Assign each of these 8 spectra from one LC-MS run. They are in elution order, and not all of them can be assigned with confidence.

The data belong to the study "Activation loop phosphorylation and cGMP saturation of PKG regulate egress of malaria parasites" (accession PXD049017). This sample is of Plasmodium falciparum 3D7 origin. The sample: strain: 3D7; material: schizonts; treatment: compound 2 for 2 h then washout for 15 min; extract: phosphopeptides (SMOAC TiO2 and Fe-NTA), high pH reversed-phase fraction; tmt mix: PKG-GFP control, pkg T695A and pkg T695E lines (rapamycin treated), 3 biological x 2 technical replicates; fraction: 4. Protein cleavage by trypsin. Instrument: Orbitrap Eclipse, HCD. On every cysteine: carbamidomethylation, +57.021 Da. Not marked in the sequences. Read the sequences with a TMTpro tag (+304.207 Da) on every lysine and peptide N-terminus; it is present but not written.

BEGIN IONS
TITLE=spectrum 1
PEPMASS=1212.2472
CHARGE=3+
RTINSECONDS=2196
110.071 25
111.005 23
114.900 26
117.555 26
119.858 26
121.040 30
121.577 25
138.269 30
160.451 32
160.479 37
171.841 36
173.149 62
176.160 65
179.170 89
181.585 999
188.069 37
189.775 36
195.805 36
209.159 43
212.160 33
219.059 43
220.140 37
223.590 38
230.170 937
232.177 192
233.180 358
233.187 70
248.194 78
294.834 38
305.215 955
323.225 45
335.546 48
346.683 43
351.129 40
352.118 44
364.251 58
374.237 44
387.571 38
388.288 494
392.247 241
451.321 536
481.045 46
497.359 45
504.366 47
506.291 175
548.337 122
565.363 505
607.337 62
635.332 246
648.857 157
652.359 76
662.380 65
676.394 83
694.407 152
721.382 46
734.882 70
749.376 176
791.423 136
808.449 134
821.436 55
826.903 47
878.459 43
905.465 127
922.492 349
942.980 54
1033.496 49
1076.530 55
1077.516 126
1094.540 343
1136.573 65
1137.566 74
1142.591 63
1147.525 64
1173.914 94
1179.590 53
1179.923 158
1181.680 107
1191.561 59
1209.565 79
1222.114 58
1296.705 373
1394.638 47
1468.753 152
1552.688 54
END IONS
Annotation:
mz,ion
451.321,y1
565.363,y2
694.407,y3
808.449,y4
922.492,y5
1094.540,y7
392.247,b1
506.291,b2
635.332,b3
749.376,b4
1181.680,b5
1296.705,b6
648.857,b6++
1468.753,b8
734.882,b8++
548.337,y2-NH3
676.394,y3-H2O
791.423,y4-NH3
905.465,y5-NH3
1076.530,y7-H2O
1077.516,y7-NH3
1191.561,y8-NH3
826.903,b10-H3PO4++
364.251,a1
607.337,a3
721.382,a4
662.380,internal NKN(deam)
305.215,whole tag
Peptide candidates:
  SNENKN(deam)GDS(ph)DENKNGDNNENK selected as M+1	90%

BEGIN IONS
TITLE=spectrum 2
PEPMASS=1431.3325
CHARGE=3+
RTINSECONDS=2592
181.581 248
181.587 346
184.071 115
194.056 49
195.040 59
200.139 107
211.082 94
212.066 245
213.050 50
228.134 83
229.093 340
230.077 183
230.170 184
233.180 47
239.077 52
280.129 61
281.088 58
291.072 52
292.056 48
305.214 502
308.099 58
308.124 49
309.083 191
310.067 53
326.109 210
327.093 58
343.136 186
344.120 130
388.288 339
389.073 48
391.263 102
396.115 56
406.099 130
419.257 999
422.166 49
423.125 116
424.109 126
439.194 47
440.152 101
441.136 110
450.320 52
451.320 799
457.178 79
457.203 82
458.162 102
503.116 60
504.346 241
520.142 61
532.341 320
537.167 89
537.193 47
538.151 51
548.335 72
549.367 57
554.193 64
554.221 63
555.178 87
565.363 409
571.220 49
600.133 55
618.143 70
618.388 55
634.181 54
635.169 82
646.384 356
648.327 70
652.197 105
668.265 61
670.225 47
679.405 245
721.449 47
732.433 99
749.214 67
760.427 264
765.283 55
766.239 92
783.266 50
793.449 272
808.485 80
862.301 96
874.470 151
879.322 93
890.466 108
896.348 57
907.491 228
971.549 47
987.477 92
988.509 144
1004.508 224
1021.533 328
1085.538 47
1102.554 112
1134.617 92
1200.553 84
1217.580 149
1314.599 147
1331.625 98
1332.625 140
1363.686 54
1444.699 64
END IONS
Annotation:
mz,ion
451.320,y1
565.363,y2
679.405,y3
793.449,y4
907.491,y5
1021.533,y6
1134.617,y7
1363.686,y9
419.257,b1
532.341,b2
646.384,b3
760.427,b4
874.470,b5
988.509,b6
1102.554,b7
1217.580,b8
1331.625,b9
1444.699,b10
548.335,y2-NH3
890.466,y5-NH3
1004.508,y6-NH3
1085.538,b7-NH3
1200.553,b8-NH3
1314.599,b9-NH3
391.263,a1
504.346,a2
618.388,a3
732.433,a4
200.139,internal IN-CO
228.134,internal IN
229.093,internal NN
230.077,internal ND
343.136,internal NNN
344.120,internal NND
457.178,internal NNNN
457.203,internal NDNI
458.162,internal NNND
305.214,whole tag
1332.625,b9 M+1
Peptide candidates:
  NINNNNNDNINNNNNDNINNNNNDNINNNNNK selected as M+2	65%

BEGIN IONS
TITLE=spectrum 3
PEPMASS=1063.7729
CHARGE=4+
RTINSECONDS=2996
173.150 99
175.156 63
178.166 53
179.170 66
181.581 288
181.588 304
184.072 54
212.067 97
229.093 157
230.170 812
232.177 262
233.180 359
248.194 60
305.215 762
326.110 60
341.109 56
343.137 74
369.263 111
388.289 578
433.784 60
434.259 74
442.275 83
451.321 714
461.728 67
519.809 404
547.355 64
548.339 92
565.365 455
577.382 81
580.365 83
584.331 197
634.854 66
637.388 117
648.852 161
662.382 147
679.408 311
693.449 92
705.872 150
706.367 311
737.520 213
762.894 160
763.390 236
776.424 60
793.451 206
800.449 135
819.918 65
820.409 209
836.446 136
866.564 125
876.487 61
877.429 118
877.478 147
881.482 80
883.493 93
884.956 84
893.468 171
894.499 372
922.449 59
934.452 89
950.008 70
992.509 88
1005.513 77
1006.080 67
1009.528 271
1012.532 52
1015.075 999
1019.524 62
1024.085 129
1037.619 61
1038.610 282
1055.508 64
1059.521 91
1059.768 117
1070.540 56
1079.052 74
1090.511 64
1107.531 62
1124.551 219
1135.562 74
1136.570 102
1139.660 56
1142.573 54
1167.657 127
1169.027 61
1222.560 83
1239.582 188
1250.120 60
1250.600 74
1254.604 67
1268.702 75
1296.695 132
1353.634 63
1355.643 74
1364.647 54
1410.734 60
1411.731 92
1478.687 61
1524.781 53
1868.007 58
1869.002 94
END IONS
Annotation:
mz,ion
451.321,y1
565.365,y2
679.408,y3
793.451,y4
894.499,y5
1009.528,y6
1124.551,y7
1239.582,y8
836.446,y9++
893.468,y10++
950.008,y11++
1079.052,y13++
1250.120,y16++
1364.647,y18++
1478.687,y20++
737.520,b1
369.263,b1++
866.564,b2
433.784,b2++
1038.610,b4
519.809,b4++
1167.657,b5
584.331,b5++
1296.695,b6
648.852,b6++
1410.734,b7
705.872,b7++
1524.781,b8
762.894,b8++
820.409,b9++
877.429,b10++
934.452,b11++
547.355,y2-H2O
548.339,y2-NH3
662.382,y3-NH3
776.424,y4-NH3
876.487,y5-H2O
877.478,y5-NH3
992.509,y6-NH3
1107.531,y7-NH3
1222.560,y8-NH3
884.956,y10-NH3++
1070.540,y13-NH3++
1355.643,y18-H2O++
1169.027,b15-NH3++
1139.660,a5
1268.702,a6
1059.521,p-NH3++++
229.093,internal NN
343.137,internal NNN
305.215,whole tag
763.390,b8++ M+1
1059.768,p-NH3++++ M+1
1411.731,b7 M+1
Peptide candidates:
  KEGDEENNN(deam)NNNNEEINKDDDTNNNK	55%
  KEGDEENNNN(deam)NNNEEINKDDDTNNNK	35%
Localization is not certain.

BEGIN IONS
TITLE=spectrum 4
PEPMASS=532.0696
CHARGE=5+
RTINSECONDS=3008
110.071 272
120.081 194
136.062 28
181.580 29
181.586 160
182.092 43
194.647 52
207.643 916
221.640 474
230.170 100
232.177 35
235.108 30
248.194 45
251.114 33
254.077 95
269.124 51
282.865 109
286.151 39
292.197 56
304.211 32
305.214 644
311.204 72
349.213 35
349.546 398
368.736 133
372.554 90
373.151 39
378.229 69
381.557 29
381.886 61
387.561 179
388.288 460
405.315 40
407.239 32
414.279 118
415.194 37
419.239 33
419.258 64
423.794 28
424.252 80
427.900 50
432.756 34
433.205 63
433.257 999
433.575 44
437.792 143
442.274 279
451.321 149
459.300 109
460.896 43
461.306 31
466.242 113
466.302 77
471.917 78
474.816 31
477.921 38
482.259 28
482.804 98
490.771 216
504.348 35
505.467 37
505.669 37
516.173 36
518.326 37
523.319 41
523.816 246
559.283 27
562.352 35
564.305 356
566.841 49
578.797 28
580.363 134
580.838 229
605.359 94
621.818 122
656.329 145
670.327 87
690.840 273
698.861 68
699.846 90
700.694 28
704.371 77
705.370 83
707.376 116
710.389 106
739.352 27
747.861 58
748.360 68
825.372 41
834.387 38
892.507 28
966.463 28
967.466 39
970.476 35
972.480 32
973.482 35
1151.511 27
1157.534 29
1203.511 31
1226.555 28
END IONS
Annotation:
mz,ion
451.321,y1
580.363,y2
368.736,y3++
433.257,y4++
490.771,y5++
564.305,y6++
621.818,y7++
442.274,b1
221.640,b1++
437.792,b2++
292.197,b2+++
466.302,b3++
311.204,b3+++
523.816,b4++
349.546,b4+++
580.838,b5++
387.561,b5+++
562.352,y2-H2O
424.252,y4-H2O++
482.259,y5-NH3++
656.329,y8-H2O++
699.846,y9-H3PO4++
414.279,a1
286.151,internal ER
415.194,internal ERE
605.359,internal KGN(deam)
110.071,Imm-H
120.081,Imm-F
305.214,whole tag
Peptide candidates:
  HKGN(deam)NS(ph)SDFDEREK	50%
  HKGNN(deam)S(ph)SDFDEREK	40%

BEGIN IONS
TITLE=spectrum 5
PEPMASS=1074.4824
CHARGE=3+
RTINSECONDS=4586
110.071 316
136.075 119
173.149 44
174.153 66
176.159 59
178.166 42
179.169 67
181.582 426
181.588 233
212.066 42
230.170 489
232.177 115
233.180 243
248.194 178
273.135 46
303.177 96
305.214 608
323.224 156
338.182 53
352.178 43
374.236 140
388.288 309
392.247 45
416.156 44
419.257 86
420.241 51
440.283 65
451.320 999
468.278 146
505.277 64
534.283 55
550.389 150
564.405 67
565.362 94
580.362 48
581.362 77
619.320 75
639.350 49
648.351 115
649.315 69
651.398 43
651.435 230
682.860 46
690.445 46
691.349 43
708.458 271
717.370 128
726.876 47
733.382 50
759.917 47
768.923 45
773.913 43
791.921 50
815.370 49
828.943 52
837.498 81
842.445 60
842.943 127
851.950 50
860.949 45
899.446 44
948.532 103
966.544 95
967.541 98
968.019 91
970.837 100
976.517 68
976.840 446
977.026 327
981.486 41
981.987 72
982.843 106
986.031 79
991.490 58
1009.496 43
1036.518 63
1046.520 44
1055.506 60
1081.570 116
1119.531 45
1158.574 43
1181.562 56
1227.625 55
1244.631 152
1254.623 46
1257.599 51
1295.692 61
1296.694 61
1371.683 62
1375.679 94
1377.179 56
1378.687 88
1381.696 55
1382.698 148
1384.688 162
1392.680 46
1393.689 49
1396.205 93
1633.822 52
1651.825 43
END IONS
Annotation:
mz,ion
451.320,y1
550.389,y2
651.435,y3
708.458,y4
837.498,y5
419.257,y5++
966.544,y6
1081.570,y7
1244.631,y8
1381.696,y9
691.349,y9++
690.445,y4-H2O
948.532,y6-H2O
505.277,b2-H3PO4
619.320,b3-H3PO4
1295.692,b6-H3PO4
648.351,b6-H3PO4++
416.156,internal HYD
110.071,Imm-H
136.075,Imm-Y
305.214,whole tag
967.541,y6 M+1
1296.694,b6-H3PO4 M+1
Peptide candidates:
  S(ph)MNEKDS(ph)S(ph)IHYDEEGTVK	90%

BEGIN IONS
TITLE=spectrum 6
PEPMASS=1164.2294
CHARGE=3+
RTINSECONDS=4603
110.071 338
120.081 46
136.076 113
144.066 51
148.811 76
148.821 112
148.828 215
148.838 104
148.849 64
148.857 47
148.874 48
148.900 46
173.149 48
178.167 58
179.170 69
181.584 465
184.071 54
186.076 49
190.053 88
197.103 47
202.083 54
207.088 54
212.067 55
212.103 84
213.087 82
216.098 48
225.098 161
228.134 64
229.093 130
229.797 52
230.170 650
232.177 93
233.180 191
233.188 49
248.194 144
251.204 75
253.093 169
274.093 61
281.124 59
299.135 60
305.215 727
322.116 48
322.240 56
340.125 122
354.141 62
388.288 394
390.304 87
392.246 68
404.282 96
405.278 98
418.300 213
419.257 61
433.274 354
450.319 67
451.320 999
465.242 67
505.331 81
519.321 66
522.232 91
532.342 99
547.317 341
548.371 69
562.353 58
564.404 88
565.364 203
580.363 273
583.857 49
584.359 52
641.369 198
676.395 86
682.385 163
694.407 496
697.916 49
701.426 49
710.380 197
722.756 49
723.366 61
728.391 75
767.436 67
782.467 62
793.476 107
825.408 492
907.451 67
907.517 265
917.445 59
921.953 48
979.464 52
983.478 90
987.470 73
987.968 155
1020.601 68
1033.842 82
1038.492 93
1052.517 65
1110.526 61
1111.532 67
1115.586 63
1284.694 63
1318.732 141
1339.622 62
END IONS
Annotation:
mz,ion
451.320,y1
580.363,y2
694.407,y3
793.476,y4
907.517,y5
1020.601,y6
1318.732,y9
433.274,b1
547.317,b2
710.380,b3
825.408,b4
562.353,y2-H2O
676.395,y3-H2O
987.470,b15-H3PO4++
405.278,a1
519.321,a2
682.385,a3
281.124,internal PNS-H2O
299.135,internal PNS
322.116,internal SHD-H2O
340.125,internal SHD
354.141,internal HDT
110.071,Imm-H
136.076,Imm-Y
305.215,whole tag
987.968,b15-H3PO4++ M+1
Peptide candidates:
  QNYN(deam)GT(ph)QNNLSISHDTPNSINVNEK	90%

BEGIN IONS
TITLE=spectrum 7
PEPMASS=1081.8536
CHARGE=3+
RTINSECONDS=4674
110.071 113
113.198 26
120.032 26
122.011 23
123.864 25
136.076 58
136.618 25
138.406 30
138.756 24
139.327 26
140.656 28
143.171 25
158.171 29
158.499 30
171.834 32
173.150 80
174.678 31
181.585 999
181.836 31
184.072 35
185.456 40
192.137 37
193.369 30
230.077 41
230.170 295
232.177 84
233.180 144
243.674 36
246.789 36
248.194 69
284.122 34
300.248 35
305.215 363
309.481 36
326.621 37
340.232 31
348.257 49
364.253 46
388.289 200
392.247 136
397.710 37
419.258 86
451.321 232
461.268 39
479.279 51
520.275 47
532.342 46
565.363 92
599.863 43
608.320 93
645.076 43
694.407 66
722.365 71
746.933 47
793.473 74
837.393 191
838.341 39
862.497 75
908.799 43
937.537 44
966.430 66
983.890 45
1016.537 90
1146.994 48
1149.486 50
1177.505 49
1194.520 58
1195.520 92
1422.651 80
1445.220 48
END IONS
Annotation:
mz,ion
451.321,y1
565.363,y2
694.407,y3
793.473,y4
392.247,b1
479.279,b2
608.320,b3
722.365,b4
837.393,b5
966.430,b6
1194.520,b8
862.497,y5-H3PO4
461.268,b2-H2O
1177.505,b8-NH3
364.253,a1
136.076,Imm-Y
305.215,whole tag
1195.520,b8 M+1
Peptide candidates:
  SSENDENNLNVS(ph)YKS(ph)VENK selected as M+1	70%
  SSENDENNLNVSY(ph)KS(ph)VENK selected as M+1	25%
Localization is not certain.

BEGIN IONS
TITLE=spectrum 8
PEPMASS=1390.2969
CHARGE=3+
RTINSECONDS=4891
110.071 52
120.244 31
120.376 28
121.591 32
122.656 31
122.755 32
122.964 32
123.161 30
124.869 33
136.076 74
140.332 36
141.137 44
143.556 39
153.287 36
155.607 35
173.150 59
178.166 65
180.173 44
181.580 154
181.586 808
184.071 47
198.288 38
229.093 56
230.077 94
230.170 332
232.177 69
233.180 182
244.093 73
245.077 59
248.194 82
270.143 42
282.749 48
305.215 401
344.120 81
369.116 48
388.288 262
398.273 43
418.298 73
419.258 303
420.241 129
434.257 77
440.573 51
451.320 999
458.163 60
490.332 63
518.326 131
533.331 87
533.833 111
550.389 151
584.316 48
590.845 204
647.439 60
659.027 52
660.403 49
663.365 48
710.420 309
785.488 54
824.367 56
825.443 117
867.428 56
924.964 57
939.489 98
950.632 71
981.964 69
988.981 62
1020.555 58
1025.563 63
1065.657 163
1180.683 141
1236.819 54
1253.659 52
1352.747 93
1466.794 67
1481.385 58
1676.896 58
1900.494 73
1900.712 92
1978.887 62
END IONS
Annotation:
mz,ion
451.320,y1
550.389,y2
710.420,y3
825.443,y4
939.489,y5
1253.659,y8
419.258,b1
518.326,b2
950.632,b3
1065.657,b4
533.331,b4++
1180.683,b5
590.845,b5++
490.332,a2
229.093,internal GGN
344.120,internal NND
663.365,internal KDD
305.215,whole tag
533.833,b4++ M+1
Peptide candidates:
  NVKDDGN(deam)NS(ph)SENEVGGNNDVS(ph)SLNNDCVK selected as M+1	25%
  NVKDDGNNS(ph)SENEVGGNNDVS(ph)SLNNDCVK selected as M+2	20%
  NVKDDGNNSS(ph)ENEVGGNNDVS(ph)SLNNDCVK selected as M+2	15%
  NVKDDGNN(deam)S(ph)SENEVGGNNDVS(ph)SLNNDCVK selected as M+1	5%